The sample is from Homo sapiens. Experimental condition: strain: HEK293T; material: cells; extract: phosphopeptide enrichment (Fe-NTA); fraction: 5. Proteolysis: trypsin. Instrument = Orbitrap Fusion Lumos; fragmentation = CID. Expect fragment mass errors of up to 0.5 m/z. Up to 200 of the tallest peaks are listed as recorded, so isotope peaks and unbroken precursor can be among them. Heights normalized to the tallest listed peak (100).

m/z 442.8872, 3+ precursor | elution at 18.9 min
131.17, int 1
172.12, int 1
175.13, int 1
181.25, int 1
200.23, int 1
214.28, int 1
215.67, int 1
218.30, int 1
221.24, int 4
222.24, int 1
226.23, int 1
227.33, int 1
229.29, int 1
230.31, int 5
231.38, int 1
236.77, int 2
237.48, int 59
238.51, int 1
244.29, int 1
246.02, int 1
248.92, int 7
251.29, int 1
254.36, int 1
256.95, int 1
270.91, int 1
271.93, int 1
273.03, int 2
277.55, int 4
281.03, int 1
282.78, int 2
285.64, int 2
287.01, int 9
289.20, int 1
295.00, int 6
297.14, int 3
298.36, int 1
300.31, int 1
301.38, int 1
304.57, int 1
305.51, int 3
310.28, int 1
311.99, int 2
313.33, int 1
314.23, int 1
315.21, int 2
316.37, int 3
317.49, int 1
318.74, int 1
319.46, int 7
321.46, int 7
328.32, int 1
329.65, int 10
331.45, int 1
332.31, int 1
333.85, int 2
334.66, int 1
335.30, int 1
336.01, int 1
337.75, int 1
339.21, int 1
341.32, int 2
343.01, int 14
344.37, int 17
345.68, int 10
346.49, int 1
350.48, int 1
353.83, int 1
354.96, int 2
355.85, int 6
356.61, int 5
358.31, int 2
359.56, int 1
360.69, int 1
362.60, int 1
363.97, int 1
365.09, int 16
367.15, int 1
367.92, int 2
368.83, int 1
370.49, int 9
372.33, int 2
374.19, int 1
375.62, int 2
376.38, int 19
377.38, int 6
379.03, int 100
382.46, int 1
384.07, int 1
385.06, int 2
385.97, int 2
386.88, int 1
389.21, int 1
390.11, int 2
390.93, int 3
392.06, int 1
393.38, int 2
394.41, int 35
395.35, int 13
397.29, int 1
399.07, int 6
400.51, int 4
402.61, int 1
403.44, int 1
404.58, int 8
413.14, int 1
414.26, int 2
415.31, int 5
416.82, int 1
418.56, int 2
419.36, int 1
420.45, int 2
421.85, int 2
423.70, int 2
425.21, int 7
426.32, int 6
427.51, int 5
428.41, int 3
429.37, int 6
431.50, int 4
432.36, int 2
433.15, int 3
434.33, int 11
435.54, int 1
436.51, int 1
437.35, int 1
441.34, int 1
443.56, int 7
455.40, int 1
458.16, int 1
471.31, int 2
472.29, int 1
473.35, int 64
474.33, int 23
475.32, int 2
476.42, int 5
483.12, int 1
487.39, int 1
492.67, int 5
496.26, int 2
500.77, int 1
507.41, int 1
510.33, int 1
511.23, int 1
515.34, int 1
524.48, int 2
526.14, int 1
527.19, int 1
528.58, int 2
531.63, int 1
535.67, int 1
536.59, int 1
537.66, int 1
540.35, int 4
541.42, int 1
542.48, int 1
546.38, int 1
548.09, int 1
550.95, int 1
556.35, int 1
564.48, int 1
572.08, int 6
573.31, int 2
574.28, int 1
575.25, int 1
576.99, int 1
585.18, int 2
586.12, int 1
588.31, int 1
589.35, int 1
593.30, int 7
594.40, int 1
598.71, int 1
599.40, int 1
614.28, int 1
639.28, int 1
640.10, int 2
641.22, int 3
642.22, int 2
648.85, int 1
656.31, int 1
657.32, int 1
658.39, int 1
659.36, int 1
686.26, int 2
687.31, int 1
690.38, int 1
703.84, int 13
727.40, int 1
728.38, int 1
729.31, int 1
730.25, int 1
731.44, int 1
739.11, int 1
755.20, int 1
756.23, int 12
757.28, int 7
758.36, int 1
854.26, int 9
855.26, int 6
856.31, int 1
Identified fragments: 376.38 is y1; 473.35 is y2; 237.48 is y2++; 344.37 is b1; 370.49 is b4++; 854.26 is b5; 329.65 is y4-H3PO4++; 379.03 is b5-H3PO4++; 316.37 is a1; 377.38 is y1 isotope; 474.33 is y2 isotope; 855.26 is b5 isotope
First choice: [TMT6plex]-NPMS[Phospho]DPK[TMT6plex] - confident
Modifications: a TMT 6/10/11-plex tag on the N-terminus, phosphorylation on S4 and a TMT 6/10/11-plex tag on K7
Molecular formula: C48[13C]8H94N11[15N]2O19PS
Monoisotopic mass: 1325.6456 Da
Precursor mass error: -4.4 ppm
Matched intensity: 42%
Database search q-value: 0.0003
Species: Homo sapiens